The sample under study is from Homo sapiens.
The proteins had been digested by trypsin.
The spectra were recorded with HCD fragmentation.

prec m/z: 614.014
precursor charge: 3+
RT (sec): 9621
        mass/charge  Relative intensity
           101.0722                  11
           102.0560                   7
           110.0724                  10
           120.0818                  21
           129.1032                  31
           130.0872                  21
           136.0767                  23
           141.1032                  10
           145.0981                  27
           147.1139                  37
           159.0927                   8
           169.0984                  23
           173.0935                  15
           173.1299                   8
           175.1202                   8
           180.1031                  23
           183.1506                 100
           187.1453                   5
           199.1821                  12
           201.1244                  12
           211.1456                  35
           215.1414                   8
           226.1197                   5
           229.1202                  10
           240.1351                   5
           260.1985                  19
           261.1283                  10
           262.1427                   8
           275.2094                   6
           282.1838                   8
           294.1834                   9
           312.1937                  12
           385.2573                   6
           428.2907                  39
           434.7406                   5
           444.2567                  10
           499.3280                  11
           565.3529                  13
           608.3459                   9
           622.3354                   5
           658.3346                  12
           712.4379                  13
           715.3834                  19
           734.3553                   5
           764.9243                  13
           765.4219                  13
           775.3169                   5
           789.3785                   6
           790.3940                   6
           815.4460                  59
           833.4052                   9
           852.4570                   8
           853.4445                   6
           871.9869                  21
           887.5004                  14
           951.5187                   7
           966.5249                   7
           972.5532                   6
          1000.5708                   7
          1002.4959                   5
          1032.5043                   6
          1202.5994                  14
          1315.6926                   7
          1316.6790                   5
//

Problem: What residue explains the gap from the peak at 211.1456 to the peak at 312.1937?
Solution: Gap 101.0481: threonine (T), residue mass 101.0477.

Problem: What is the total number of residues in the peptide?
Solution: 17 residues long.

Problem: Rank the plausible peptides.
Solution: PLTVWRDPYGGVAPALK
Probability correct: 0.99
Alternatives: none

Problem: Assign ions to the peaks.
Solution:
mz,ion
147.1139,y1
260.1985,y2
428.2907,y4
499.3280,y5
712.4379,y8
972.5532,y10
715.3834,y13^2
764.9243,y14^2
815.4460,y15^2
871.9869,y16^2
211.1456,b2
312.1937,b3
434.7406,b7^2
129.1032,y1-H2O
130.0872,y1-NH3
294.1834,b3-H2O
183.1506,a2
141.1032,internal-AP-CO
169.0984,internal-AP
173.1299,internal-TV-CO
187.1453,internal-LT-CO
201.1244,internal-TV
215.1414,internal-LT
240.1351,internal-APA
282.1838,internal-PAL
136.0767,imm. Y
159.0927,imm. W
765.4219,y14^2+i

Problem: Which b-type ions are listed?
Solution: b2, b3 and b7.

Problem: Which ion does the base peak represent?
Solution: The signal at m/z 183.1506 is annotated a2: the first 2 residues (PL), charge 1+, minus CO.